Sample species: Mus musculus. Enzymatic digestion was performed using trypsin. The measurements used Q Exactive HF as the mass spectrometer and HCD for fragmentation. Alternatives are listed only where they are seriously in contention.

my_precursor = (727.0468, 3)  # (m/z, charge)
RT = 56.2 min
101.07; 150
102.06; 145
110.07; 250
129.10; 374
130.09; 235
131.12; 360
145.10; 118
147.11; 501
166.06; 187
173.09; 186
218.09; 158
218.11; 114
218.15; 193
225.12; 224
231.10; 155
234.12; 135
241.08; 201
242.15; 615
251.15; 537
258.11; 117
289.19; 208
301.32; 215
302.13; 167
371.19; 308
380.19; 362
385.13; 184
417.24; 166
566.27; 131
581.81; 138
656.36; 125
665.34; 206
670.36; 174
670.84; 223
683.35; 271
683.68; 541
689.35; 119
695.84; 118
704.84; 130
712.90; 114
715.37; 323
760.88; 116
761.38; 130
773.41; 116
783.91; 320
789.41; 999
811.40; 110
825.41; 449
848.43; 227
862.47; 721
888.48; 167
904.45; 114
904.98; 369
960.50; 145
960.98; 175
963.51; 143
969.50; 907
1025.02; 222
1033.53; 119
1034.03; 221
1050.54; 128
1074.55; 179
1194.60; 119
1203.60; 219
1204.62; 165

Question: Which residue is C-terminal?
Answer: That is lysine (K).

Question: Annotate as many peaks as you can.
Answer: 101.07 is immonium Q; 102.06 is immonium E; 110.07 is immonium H; 129.10 is y_1-H2O; 130.09 is y_1-NH3; 145.10 is y_3++; 147.11 is y_1; 218.15 is y_2; 225.12 is b_2-NH3; 242.15 is b_2; 258.11 is internal-QE; 289.19 is y_3; 371.19 is b_3; 417.24 is y_4; 581.81 is b_10++; 689.35 is y_18+++; 760.88 is b_13++; 761.38 is b_13++ M+1; 773.41 is y_7; 783.91 is y_14++; 825.41 is b_14++; 848.43 is y_15++; 904.45 is y_8; 904.98 is y_16++; 960.50 is y_17-H2O++; 960.98 is y_17-NH3++; 969.50 is y_17++; 1025.02 is y_18-NH3++; 1033.53 is y_18++; 1034.03 is y_18++ M+1

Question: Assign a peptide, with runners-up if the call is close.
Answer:
1) IQELEHQRGALMNEIQAAK (near certain, 99%)
Probably co-isolated: IHEWVPPSTPYK (2+, m/z 727.38): 251.15 is b_2; 380.19 is b_3; 566.27 is b_4; 665.34 is b_5; 789.41 is y_7; 888.48 is y_8; 1203.60 is y_10